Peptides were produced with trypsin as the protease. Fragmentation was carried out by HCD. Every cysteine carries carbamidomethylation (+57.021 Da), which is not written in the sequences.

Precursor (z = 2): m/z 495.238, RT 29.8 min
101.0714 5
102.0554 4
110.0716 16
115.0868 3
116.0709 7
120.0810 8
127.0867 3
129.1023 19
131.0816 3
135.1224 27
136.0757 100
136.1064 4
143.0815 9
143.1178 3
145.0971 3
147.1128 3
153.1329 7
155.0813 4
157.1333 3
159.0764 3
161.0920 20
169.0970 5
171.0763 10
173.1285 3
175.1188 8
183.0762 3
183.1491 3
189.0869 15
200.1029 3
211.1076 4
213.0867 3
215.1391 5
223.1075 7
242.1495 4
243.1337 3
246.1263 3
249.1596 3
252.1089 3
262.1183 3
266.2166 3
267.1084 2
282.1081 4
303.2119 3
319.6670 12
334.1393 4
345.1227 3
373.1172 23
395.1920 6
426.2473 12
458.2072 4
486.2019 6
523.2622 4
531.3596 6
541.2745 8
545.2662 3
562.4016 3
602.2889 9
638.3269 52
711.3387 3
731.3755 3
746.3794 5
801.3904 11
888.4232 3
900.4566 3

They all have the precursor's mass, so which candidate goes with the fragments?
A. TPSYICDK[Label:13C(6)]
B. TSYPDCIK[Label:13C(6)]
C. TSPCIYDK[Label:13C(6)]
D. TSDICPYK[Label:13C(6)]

B
The b and y ions that match come to 3 for A, 9 for B, 4 for C and 4 for D.

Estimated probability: 0.99
Fragment annotation: 153.1329 -> y1, 266.2166 -> y2, 426.2473 -> y3, 541.2745 -> y4, 638.3269 -> y5, 319.6670 -> y5^2+, 801.3904 -> y6, 888.4232 -> y7, 189.0869 -> b2, 135.1224 -> y1-H2O, 136.1064 -> y1-NH3, 523.2622 -> y4-H2O, 171.0763 -> b2-H2O, 334.1393 -> b3-H2O, 161.0920 -> a2, 213.0867 -> internal-PD, 373.1172 -> internal-PDC, 486.2019 -> internal-PDCI, 136.0757 -> imm(Y)